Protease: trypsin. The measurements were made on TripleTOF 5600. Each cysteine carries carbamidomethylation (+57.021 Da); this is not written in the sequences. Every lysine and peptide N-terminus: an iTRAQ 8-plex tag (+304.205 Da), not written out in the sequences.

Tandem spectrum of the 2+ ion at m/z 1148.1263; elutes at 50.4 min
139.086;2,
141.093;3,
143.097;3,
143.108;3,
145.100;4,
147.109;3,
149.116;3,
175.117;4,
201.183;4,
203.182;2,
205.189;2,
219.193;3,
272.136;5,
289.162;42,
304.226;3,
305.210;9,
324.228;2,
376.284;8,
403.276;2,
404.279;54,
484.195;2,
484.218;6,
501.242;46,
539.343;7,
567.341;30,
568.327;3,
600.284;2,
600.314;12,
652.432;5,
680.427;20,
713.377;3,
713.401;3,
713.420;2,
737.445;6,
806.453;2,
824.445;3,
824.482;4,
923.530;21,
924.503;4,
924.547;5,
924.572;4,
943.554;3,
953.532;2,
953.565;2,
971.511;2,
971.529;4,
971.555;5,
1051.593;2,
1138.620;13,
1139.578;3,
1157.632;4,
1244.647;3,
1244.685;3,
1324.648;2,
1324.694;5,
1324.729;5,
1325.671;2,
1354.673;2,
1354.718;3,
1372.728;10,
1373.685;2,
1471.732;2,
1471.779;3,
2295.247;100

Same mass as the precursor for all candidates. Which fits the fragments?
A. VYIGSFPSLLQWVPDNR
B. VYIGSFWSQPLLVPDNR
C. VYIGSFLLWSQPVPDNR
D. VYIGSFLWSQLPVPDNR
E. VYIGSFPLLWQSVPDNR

B. Counting the matched b and y ions gives 12 for A, 19 for B, 12 for C, 12 for D and 12 for E.

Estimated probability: 99%
Peak assignments: y1 (175.117), y2-NH3 (272.136), y2 (289.162), intact tag (305.210), PLL internal (324.228), a1 (376.284), b1 (404.279), y4-NH3 (484.218), y4 (501.242), a2 (539.343), b2 (567.341), y5 (600.314), a3 (652.432), b3 (680.427), y6 (713.401), b4 (737.445), b5 (824.482), y8 (923.530), a6 (943.554), b6-H2O (953.532), b6 (971.555), y9 (1051.593), y10 (1138.620), b7 (1157.632), b8 (1244.647), y11 (1324.694), b9-H2O (1354.718), b9 (1372.728), y12 (1471.779), prec (2295.247)